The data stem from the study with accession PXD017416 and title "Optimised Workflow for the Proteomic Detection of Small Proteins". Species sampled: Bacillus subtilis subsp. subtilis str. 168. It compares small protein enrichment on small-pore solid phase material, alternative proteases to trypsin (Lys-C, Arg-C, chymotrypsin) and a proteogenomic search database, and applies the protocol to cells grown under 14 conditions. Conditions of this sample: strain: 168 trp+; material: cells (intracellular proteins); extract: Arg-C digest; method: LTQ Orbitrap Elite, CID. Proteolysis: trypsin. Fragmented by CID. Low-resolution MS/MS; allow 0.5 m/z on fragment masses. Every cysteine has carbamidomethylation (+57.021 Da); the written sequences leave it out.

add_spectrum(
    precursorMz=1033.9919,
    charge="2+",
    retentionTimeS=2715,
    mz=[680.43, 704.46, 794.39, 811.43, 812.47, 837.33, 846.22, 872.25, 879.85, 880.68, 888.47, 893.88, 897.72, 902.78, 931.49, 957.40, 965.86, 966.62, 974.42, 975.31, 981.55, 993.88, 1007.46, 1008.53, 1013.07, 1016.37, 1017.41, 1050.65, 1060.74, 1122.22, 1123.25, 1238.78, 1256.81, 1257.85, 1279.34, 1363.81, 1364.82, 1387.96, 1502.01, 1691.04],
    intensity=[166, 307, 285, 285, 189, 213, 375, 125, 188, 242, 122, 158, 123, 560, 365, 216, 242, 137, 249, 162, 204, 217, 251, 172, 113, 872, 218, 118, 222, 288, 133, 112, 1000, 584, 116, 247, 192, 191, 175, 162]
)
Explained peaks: 704.46: y7 | 931.49: y9 +NI | 1060.74: y10 +E | 1256.81: y12 +PV | 1387.96: y13 +M | 1502.01: y14 +N | 680.43: b6 | 811.43: b7 +M | 1007.46: b9 +PV | 1363.81: b12 +ENI | 1691.04: b15 +KQA | 846.22: b15²⁺ | 902.78: b16²⁺ +I | 1238.78: y12-H2O | 794.39: b7-NH3 | 812.47: b7 isotope | 1008.53: b9 isotope | 1257.85: y12 isotope | 1364.82: b12 isotope
Call: MAEAYNMPVENIKQAIGST
Probability correct: 99%
Next best: -
Modified residues: none
Mass error: -5.8 ppm
Matched intensity: 57%
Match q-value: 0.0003
Species: Bacillus subtilis
Precursor neutral mass: 2065.969 Da
Termini: one end was not made by the enzyme
Order taken from the database: M1-Y5, P8-V9, N11-I12, K13-A15, G17-T19